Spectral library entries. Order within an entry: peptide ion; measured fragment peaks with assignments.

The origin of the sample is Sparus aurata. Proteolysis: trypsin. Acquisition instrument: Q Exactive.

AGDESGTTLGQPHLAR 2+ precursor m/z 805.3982
121.364:152,
128.599:168,
129.102:164,
135.848:147,
137.947:137,
175.119:277 [y1],
244.092:273 [b3],
246.155:183 [y2],
266.542:167,
281.466:157,
388.279:169,
389.410:173,
432.469:163,
593.351:1000 [y5],
655.933:189,
778.428:681 [y7],
786.215:222,
891.513:253 [y8],
992.560:392 [y9],
993.284:192,
993.404:256,
1150.629:378 [y11],
1237.655:210 [y12],
1297.389:190
Estimated confidence: 99%

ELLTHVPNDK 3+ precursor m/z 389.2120
84.045:193 [imm(E-H2O)],
84.081:266 [imm(K-NH3)],
86.097:1000 [imm(L/I)],
110.072:238 [imm(H)],
120.081:81,
129.066:47,
129.102:186 [y1-H2O],
130.086:94 [y1-NH3],
136.076:65,
143.118:54,
147.065:38,
147.113:181 [y1],
152.107:36,
171.113:46,
185.165:182,
187.144:99,
195.088:75,
197.129:402 [VP internal],
201.123:74,
209.140:90 [HV-CO internal],
215.139:134 [a2],
225.123:37 [b2-H2O],
234.145:116,
235.119:42,
237.135:101 [HV internal],
239.114:204 [TH internal],
262.140:97 [y2],
327.130:81 [PND internal],
338.182:66 [THV internal],
352.198:75 [LTH internal],
355.185:144 [y6^2+],
376.182:43 [y3],
405.710:65 [y7^2+],
442.233:40,
455.225:41 [y4-H2O],
473.236:417 [y4],
500.281:39,
563.303:93,
572.305:143 [y5],
609.328:34
Estimated confidence: 99%